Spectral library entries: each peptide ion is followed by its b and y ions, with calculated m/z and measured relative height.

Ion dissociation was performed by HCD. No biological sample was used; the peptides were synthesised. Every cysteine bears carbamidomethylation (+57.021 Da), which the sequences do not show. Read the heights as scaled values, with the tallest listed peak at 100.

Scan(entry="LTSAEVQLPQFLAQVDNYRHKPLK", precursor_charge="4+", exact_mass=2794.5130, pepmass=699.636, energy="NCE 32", m_z=np.array([147.113, 215.139, 260.197, 357.250, 485.345, 490.272, 502.251, 528.309, 585.823, 601.319, 635.357, 652.027, 689.721, 699.386, 729.378, 734.905, 791.447, 808.445, 842.462, 864.981, 929.010, 977.536, 1034.078, 1055.611, 1098.108]), h=np.array([10, 14, 3, 19, 2, 1, 8, 3, 3, 7, 7, 23, 2, 100, 10, 23, 18, 3, 7, 21, 6, 35, 4, 2, 2]), ion=["y1", "b2", "y2", "y3", "y4", "y12+++", "b5", "y8++", "y9++", "b6", "y10++", "y16+++", "y17+++", "y11++", "b7", "y12++", "y13++", "y20+++", "b8", "y14++", "y15++", "y16++", "y17++", "y8", "y18++"])

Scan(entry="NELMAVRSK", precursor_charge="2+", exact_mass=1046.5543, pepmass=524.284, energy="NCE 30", m_z=np.array([147.113, 234.145, 244.093, 346.200, 357.177, 390.246, 402.742, 467.263, 488.217, 489.314, 559.254, 560.352, 691.392, 804.476, 814.424, 901.456, 933.519]), h=np.array([2, 4, 80, 3, 53, 12, 20, 11, 4, 16, 3, 57, 100, 84, 3, 2, 2]), ion=["y1", "y2", "b2", "y6++", "b3", "y3", "y7++", "y8++", "b4", "y4", "b5", "y5", "y6", "y7", "b7", "b8", "y8"])

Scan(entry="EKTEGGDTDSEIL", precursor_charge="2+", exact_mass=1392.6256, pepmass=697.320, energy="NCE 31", m_z=np.array([132.102, 245.186, 258.145, 359.193, 374.229, 409.680, 467.193, 488.235, 510.709, 545.257, 575.231, 602.278, 631.773, 717.305, 818.353, 933.380, 1020.412, 1149.454, 1262.538]), h=np.array([26, 46, 4, 4, 1, 1, 3, 6, 6, 2, 11, 2, 2, 8, 4, 18, 15, 100, 9]), ion=["y1", "y2", "b2", "b3", "y3", "b8++", "b9++", "b4", "b10++", "b5", "b11++", "b6", "b12++", "b7", "b8", "b9", "b10", "b11", "b12"])

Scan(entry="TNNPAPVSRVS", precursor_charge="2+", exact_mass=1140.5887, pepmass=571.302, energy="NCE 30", m_z=np.array([106.050, 205.118, 216.098, 322.690, 330.141, 358.208, 361.219, 406.735, 427.194, 448.251, 463.756, 469.246, 498.231, 518.780, 520.778, 547.320, 644.373, 694.352, 715.410, 812.462, 926.505, 937.485]), h=np.array([1, 1, 68, 12, 24, 3, 2, 16, 4, 6, 13, 1, 6, 1, 1, 3, 97, 1, 16, 100, 19, 1]), ion=["y1", "y2", "b2", "y6++", "b3", "y7++", "y3", "y8++", "b4", "y4", "y9++", "b9++", "b5", "b10++", "y10++", "y5", "y6", "b7", "y7", "y8", "y9", "b9"])

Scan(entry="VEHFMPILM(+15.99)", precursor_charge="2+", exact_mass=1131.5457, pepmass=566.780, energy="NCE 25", m_z=np.array([166.053, 279.137, 366.177, 371.173, 392.221, 427.715, 484.257, 489.274, 513.246, 620.315, 644.286, 741.339, 854.423, 904.442, 967.507]), h=np.array([100, 76, 6, 7, 1, 5, 4, 26, 18, 1, 56, 7, 70, 1, 69]), ion=["y1", "y2", "b3", "b6++", "y3", "b7++", "b8++", "y4", "b4", "y5", "b5", "b6", "b7", "y7", "b8"])

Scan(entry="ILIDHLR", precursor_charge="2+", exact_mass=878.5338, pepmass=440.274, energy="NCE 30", m_z=np.array([175.119, 227.175, 270.648, 288.203, 327.190, 383.732, 425.262, 540.289, 592.345, 653.373, 766.457]), h=np.array([11, 26, 4, 5, 17, 22, 41, 44, 1, 100, 36]), ion=["y1", "b2", "y4++", "y2", "y5++", "y6++", "y3", "y4", "b5", "y5", "y6"])

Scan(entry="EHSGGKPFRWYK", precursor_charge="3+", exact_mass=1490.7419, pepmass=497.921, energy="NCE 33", m_z=np.array([147.113, 267.109, 310.176, 354.141, 448.742, 468.184, 496.255, 512.790, 541.301, 569.811, 591.794, 613.327, 652.357, 673.325, 681.857, 799.425, 896.478]), h=np.array([27, 53, 14, 5, 39, 3, 3, 7, 6, 24, 4, 98, 6, 12, 3, 16, 100]), ion=["y1", "b2", "y2", "b3", "y6++", "b5", "y3", "y7++", "y8++", "y9++", "b10++", "y10++", "y4", "b11++", "y11++", "y5", "y6"])

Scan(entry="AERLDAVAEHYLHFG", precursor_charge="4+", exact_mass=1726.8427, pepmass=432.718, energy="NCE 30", m_z=np.array([179.098, 201.087, 223.108, 293.153, 318.661, 357.188, 360.167, 387.190, 451.711, 470.272, 473.251, 487.230, 509.928, 536.764, 546.775, 552.943, 572.283, 585.299, 628.307, 636.314, 656.336, 755.405, 773.373, 902.416, 955.484, 973.453]), h=np.array([9, 19, 97, 14, 4, 32, 47, 52, 7, 6, 17, 64, 19, 32, 11, 45, 10, 100, 8, 24, 53, 21, 22, 13, 7, 12]), ion=["b3++", "b2", "y2", "b5++", "y5++", "b3", "y3", "y6++", "y7++", "b4", "y4", "y8++", "y13+++", "y9++", "b10++", "y14+++", "y10++", "b5", "b11++", "y5", "b6", "b7", "y6", "y7", "b9", "y8"])

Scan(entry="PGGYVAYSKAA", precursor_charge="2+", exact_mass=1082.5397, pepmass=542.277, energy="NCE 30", m_z=np.array([155.081, 161.092, 212.103, 289.187, 375.166, 376.219, 462.235, 474.235, 497.753, 539.282, 545.272, 610.320, 708.335, 709.388, 795.367, 872.451, 923.462, 929.473, 986.494]), h=np.array([41, 30, 53, 33, 100, 45, 4, 69, 60, 37, 59, 70, 37, 37, 23, 9, 14, 23, 57]), ion=["b2", "y2", "b3", "y3", "b4", "y4", "b9++", "b5", "b10++", "y5", "b6", "y6", "b7", "y7", "b8", "y8", "b9", "y9", "y10"])

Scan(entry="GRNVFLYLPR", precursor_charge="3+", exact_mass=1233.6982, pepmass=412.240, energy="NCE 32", m_z=np.array([175.119, 193.132, 214.130, 272.172, 274.663, 287.658, 328.173, 331.205, 385.256, 427.241, 548.319, 574.310, 661.403, 687.394, 808.472, 850.457]), h=np.array([20, 1, 5, 48, 2, 1, 26, 1, 33, 51, 100, 53, 44, 17, 3, 5]), ion=["y1", "y3++", "b2", "y2", "y4++", "b5++", "b3", "y5++", "y3", "b4", "y4", "b5", "y5", "b6", "y6", "b7"])

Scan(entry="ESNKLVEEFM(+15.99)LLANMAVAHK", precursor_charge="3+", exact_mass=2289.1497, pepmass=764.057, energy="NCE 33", m_z=np.array([147.113, 217.082, 284.172, 355.209, 385.703, 421.221, 454.277, 459.220, 465.232, 477.763, 525.314, 538.767, 572.304, 607.823, 612.284, 656.355, 668.826, 671.372, 681.357, 725.368, 770.398, 800.415, 810.400, 841.435, 883.429, 929.457, 954.519, 1067.603, 1076.526, 1223.561, 1336.645]), h=np.array([11, 2, 31, 32, 4, 4, 17, 6, 11, 5, 23, 12, 11, 2, 27, 21, 4, 22, 1, 2, 45, 13, 4, 100, 2, 27, 50, 28, 16, 13, 6]), ion=["y1", "b2", "y2", "y3", "y7++", "y8++", "y4", "b4", "b8++", "y9++", "y5", "b9++", "b5", "y11++", "b10++", "y6", "b11++", "b6", "y12++", "b12++", "y7", "b7", "y14++", "y8", "b15++", "b8", "y9", "y10", "b9", "b10", "b11"])

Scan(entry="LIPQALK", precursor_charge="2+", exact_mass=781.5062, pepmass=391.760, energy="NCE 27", m_z=np.array([147.113, 227.175, 260.197, 278.676, 331.234, 335.218, 459.293, 556.345, 669.429]), h=np.array([3, 13, 1, 33, 11, 1, 4, 100, 1]), ion=["y1", "b2", "y2", "y5++", "y3", "y6++", "y4", "y5", "y6"])